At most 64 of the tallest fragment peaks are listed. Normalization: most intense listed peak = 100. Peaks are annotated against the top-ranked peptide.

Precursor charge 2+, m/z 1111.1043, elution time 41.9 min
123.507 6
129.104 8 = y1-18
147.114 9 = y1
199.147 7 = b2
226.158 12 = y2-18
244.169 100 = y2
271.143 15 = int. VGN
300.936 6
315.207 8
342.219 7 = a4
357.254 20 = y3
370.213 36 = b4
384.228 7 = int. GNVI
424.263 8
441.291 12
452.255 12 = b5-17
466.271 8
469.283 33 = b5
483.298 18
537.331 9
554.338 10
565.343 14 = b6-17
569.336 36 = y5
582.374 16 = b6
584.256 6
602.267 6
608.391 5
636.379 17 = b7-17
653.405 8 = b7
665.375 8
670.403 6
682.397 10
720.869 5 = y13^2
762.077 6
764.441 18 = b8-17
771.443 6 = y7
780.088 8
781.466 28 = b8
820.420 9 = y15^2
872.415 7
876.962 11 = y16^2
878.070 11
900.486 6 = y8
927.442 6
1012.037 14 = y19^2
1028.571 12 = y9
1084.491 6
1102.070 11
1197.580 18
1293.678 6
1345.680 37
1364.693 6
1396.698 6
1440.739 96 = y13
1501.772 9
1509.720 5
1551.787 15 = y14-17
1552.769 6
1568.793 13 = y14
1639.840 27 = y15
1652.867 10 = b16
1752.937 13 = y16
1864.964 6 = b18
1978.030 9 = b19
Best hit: VVGNVIAQPEADKETTPDIPK
Confidence: 99%
Mods: none
Chemical formula: C97H161N25O34
Calculated monoisotopic mass: 2220.1638 Da
Error: +13.6 ppm
Explained intensity: 70%
Cleavages seen: 13 of 20
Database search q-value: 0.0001
Precursor neutral mass: 2220.194 Da
Residues whose order the peaks leave open: G3-N4, P9-D12, P17-D18

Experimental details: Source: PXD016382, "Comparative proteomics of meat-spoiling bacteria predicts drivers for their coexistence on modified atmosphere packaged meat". Recorded for this sample: material: bacterial cells; medium: meat simulation medium; time: exponential growth phase. The digest was prepared with trypsin. The instrument was Q Exactive HF-X, and the fragmentation method was HCD.